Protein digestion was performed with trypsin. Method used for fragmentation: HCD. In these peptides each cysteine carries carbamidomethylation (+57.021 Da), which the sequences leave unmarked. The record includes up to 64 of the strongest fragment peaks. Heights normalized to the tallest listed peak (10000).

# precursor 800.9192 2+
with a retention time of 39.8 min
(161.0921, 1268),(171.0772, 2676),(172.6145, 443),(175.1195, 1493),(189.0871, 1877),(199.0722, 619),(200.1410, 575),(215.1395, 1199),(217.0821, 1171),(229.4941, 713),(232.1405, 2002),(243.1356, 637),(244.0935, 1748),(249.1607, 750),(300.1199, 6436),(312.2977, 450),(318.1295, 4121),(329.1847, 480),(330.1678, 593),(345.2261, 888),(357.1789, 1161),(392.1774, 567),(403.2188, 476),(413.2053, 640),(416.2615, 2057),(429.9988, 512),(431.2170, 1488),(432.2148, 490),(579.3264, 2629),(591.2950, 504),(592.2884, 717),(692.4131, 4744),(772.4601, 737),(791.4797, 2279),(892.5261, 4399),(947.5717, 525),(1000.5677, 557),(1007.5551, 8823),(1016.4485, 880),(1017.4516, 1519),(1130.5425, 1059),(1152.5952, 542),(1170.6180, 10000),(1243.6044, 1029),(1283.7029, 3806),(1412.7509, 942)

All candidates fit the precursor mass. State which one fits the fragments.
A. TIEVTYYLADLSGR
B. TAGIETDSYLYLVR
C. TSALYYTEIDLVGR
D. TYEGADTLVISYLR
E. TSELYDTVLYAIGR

TSELYDTVLYAIGR, listed as E. Matched ions (b and y): 3 for A, 1 for B, 4 for C, 1 for D and 15 for E.

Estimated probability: 0.99
Ions assigned: y10 (1170.6180); y9 (1007.5551); b3-H2O (300.1199); y6 (692.4131); y8 (892.5261); b3 (318.1295); y11 (1283.7029); b2-H2O (171.0772); y5 (579.3264); y7 (791.4797); y4 (416.2615); y2 (232.1405); b2 (189.0871); y1 (175.1195); b4 (431.2170); a2 (161.0921); internal EL-CO (215.1395); internal SE (217.0821); y12 (1412.7509); y3 (345.2261); b4-H2O (413.2053); internal EL (243.1356); internal SE-H2O (199.0722); internal SEL (330.1678); y10-H2O (1152.5952); a4 (403.2188)